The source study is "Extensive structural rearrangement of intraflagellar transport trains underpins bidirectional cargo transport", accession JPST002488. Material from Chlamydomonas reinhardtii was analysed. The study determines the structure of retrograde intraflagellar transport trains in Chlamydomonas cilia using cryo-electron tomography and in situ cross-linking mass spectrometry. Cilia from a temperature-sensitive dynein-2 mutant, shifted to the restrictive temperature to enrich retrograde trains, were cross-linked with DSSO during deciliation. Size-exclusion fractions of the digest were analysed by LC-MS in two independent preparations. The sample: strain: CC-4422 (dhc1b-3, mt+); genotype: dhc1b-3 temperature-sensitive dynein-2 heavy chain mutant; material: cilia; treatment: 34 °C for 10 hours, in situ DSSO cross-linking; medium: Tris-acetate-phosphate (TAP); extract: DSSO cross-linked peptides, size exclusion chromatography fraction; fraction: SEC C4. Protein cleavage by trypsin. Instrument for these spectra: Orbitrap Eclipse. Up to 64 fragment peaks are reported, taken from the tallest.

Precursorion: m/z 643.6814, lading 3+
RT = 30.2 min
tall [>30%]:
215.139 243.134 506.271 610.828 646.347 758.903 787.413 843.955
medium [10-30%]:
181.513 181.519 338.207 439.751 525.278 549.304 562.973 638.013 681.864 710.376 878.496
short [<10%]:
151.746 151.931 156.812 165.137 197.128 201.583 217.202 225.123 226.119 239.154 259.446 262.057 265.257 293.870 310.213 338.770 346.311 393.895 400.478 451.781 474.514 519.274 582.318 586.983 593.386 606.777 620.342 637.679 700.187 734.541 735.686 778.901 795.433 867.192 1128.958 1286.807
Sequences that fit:
#1 ELLGPGAAGGVEPPQQRPR (secure)
Monoisotopic mass: 1928.0228 Da | Error: -0.2 ppm | Share of listed intensity explained: 71% | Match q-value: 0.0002 | Source protein: Uncharacterized protein (CHLRE_02g110050v5, A0A2K3E2Y2) | Residues the ladder does not order: E1-L2, G10-E12, P13-R19
Assigned peaks: {"215.14": "a2+", "225.12": "b2-H2O+", "226.12": "PQ internal", "243.13": "b2+", "338.21": "b3-H2O+", "439.75": "y7++", "525.28": "y16+++", "549.30": "b6-H2O+", "562.97": "y17+++", "582.32": "y10++", "610.83": "y11++", "620.34": "b7-H2O+", "637.68": "p-H2O+++", "638.01": "p-H2O+++ M+1", "646.35": "y12++", "681.86": "y13++", "710.38": "y14++", "758.90": "y15++", "778.90": "y16-NH3++", "787.41": "y16++", "843.96": "y17++", "878.50": "y7+"}